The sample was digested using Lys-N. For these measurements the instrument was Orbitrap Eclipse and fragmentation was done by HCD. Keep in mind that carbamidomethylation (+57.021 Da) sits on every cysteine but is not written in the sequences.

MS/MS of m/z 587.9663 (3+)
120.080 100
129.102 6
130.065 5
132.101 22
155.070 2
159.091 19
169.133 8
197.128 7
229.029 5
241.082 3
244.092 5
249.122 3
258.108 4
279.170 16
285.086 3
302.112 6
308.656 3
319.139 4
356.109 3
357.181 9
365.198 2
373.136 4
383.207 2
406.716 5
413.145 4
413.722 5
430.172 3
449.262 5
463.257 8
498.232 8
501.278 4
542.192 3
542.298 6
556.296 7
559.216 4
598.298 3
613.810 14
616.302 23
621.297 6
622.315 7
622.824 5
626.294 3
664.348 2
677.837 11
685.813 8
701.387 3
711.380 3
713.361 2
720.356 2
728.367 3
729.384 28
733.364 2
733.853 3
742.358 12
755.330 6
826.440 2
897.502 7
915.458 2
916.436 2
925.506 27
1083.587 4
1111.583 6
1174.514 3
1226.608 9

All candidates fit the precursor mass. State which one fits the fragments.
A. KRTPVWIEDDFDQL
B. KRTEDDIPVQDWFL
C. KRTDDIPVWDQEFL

C

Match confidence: 0.99
Matched peaks: imm. F at 120.08, y(1) at 132.10, imm. W at 159.09, int PV-CO at 169.13, int PV at 197.13, int DQ at 244.09, int QE at 258.11, y(2) at 279.17, int WD at 302.11, b(5)++ at 308.66, b(6)++ at 365.20, int DQE at 373.14, int PVW at 383.21, b(7)++ at 413.72, int WDQ at 430.17, b(8)++ at 463.26, int PVWD at 498.23, b(4) at 501.28, b(9)++ at 556.30, int WDQE at 559.22, b(5)-H2O at 598.30, b(10)++ at 613.81, b(5) at 616.30, int PVWDQ at 626.29, b(11)++ at 677.84, a(6) at 701.39, b(6)-H2O at 711.38, b(6) at 729.38, b(12)-NH3++ at 733.85, b(12)++ at 742.36, int PVWDQE at 755.33, b(7) at 826.44, b(8) at 925.51, a(9) at 1083.59, b(9) at 1111.58, b(10) at 1226.61